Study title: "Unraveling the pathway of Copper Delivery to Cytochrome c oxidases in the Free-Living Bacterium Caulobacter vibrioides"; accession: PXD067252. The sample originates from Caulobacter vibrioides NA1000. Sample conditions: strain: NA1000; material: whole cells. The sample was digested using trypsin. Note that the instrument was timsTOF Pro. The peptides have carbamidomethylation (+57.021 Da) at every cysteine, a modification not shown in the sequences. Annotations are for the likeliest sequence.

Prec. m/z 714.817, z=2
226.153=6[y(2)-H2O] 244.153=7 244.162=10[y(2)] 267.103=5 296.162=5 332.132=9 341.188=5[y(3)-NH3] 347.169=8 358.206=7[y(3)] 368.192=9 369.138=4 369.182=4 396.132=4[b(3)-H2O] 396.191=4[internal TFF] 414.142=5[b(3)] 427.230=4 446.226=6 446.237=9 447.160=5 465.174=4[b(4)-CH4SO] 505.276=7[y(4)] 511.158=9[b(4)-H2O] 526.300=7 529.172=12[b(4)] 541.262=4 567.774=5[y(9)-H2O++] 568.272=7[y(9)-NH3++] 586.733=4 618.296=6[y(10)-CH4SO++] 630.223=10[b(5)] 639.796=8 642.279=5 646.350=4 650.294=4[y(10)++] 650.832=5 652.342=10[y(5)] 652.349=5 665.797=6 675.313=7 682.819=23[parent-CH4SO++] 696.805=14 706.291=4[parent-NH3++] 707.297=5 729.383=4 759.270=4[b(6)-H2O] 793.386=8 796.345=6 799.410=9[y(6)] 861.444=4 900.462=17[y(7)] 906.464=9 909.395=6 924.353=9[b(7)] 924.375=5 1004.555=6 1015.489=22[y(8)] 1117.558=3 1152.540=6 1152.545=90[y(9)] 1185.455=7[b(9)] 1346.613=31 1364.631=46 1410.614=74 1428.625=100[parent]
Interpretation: EM[Oxidation]HDTFFFNPK
Confidence in the match: 99%
Elemental formula: C66H89N15O19S
Explained intensity: 53%
Bond coverage: 9 of 10
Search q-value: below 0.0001